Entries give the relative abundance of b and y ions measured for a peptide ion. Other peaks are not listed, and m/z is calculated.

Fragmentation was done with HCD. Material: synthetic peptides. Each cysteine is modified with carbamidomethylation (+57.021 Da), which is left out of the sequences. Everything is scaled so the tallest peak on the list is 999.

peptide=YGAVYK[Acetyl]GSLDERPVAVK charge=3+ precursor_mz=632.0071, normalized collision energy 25
147.113 40 y1
221.092 240 b2
246.181 10 y2
292.129 330 b3
391.198 130 b4
399.745 110 y7++
554.261 30 b5
557.317 20 y10++
585.828 290 y11++
670.880 290 y12++
724.366 40 b6
752.412 999 y13++
798.483 30 y7
801.946 370 y14++
824.920 10 b15++
837.465 200 y15++
865.975 340 y16++
874.454 10 b16++
1096.531 20 b10
1170.648 30 y11

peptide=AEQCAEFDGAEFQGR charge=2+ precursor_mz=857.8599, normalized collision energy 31
175.119 90 y1
201.087 330 b2
232.140 210 y2
329.146 240 b3
360.199 160 y3
489.176 150 b4
507.267 340 y4
560.213 70 b5
636.310 210 y5
689.256 40 b6
707.347 130 y6
764.369 999 y7
836.324 20 b7
879.396 639 y8
1026.464 919 y9
1155.506 719 y10
1226.544 619 y11
1386.574 480 y12
1514.633 30 y13

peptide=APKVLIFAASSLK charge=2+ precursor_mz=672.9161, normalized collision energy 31
147.113 170 y1
169.097 270 b2
260.197 90 y2
297.192 410 b3
347.229 100 y3
396.261 689 b4
434.261 140 y4
505.298 130 y5
509.345 290 b5
576.335 190 y6
588.871 320 y11++
622.429 210 b6
637.398 390 y12++
723.404 529 y7
769.497 50 b7
836.488 549 y8
840.534 60 b8
911.571 40 b9
949.572 999 y9
998.603 20 b10
1048.640 549 y10
1176.735 220 y11
1198.719 10 b12

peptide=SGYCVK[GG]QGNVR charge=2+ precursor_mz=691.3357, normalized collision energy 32
175.119 150 y1
308.124 150 b3
388.230 50 y3
445.252 480 y4
468.155 180 b4
537.777 190 y8++
573.310 559 y5
619.309 100 y9++
809.361 70 b6
815.448 999 y6
914.517 609 y7
1074.547 480 y8

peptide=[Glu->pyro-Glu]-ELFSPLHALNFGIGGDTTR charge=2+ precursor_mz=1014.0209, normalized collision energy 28
175.119 120 y1
276.167 50 y2
372.192 90 b3
377.214 500 y3
459.224 230 b4
492.241 40 y4
549.263 90 y5
556.277 110 b5
606.284 440 y6
669.361 100 b6
679.844 749 y13++
719.368 80 y7
736.386 30 y14++
776.390 420 y8
784.913 999 y15++
806.420 619 b7
828.429 350 y16++
877.457 460 b8
901.963 100 y17++
923.458 250 y9
990.541 300 b9
1037.501 420 y10
1104.584 130 b10
1150.585 400 y11
1221.622 549 y12
1251.652 110 b11
1308.674 40 b12
1358.681 270 y13
1421.758 90 b13
1471.765 40 y14
1478.779 20 b14
1568.818 70 y15
1650.828 60 b16

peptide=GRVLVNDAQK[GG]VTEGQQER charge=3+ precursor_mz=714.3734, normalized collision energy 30
175.119 70 y1
304.162 30 y2
313.198 20 b3
377.714 70 b7++
413.233 40 b8++
424.199 10 y7++
426.282 70 b4
432.220 50 y3
525.351 160 b5
560.279 50 y4
594.802 80 y9++
598.331 160 b10++
617.300 320 y5
639.394 80 b6
647.865 50 b11++
746.343 240 y6
754.421 310 b7
762.910 40 b13++
825.458 230 b8
847.390 999 y7
946.459 559 y8
953.516 450 b9
1188.597 110 y9

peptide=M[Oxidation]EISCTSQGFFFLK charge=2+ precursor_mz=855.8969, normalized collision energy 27
147.113 90 y1
260.197 120 y2
277.085 559 b2
390.169 689 b3
407.265 170 y3
477.201 100 b4
554.334 160 y4
617.800 20 y10++
637.232 20 b5
661.316 20 y11++
701.402 50 y5
717.858 30 y12++
738.280 30 b6
758.424 200 y6
886.482 90 y7
953.370 20 b8
973.514 260 y8
1010.392 20 b9
1074.562 290 y9
1157.460 40 b10
1234.593 300 y10
1321.625 999 y11
1434.709 300 y12
1451.597 20 b12
1563.751 30 y13

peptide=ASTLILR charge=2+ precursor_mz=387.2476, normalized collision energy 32
159.076 120 b2
175.119 330 y1
257.689 50 y4++
260.124 10 b3
288.203 330 y2
401.287 999 y3
514.371 709 y4
615.419 509 y5
702.451 180 y6

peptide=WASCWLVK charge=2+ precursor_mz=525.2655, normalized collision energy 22
147.113 250 y1
246.181 120 y2
258.124 440 b2
345.156 40 b3
359.265 40 y3
545.345 30 y4
705.375 100 y5
792.407 999 y6
804.350 30 b6
863.444 420 y7
903.418 110 b7

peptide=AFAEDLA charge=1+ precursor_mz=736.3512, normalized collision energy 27
219.113 210 b2
290.150 250 b3
318.166 70 y3
419.193 380 b4
447.209 210 y4
518.246 230 y5
534.219 599 b5
647.304 999 b6

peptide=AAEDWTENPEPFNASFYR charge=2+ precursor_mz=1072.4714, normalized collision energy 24
143.081 19 b2
175.119 92 y1
338.182 74 y2
387.151 55 b4
485.251 55 y3
572.283 111 y4
573.230 92 b5
643.320 37 y5
674.278 111 b6
757.363 37 y6
803.321 92 b7
879.400 55 y14++
904.431 19 y7
917.364 185 b8
1001.484 481 y8
1014.416 19 b9
1130.526 74 y9
1143.459 74 b10
1227.579 999 y10
1341.622 351 y11
1387.580 19 b12
1470.665 166 y12
1571.713 166 y13

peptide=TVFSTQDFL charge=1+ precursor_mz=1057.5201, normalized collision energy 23
201.123 70 b2
279.170 20 y2
348.192 150 b3
394.197 30 y3
435.224 100 b4
522.256 390 y4
536.271 80 b5
623.304 320 y5
664.330 380 b6
710.336 330 y6
779.357 999 b7
857.404 809 y7
926.425 739 b8
956.472 10 y8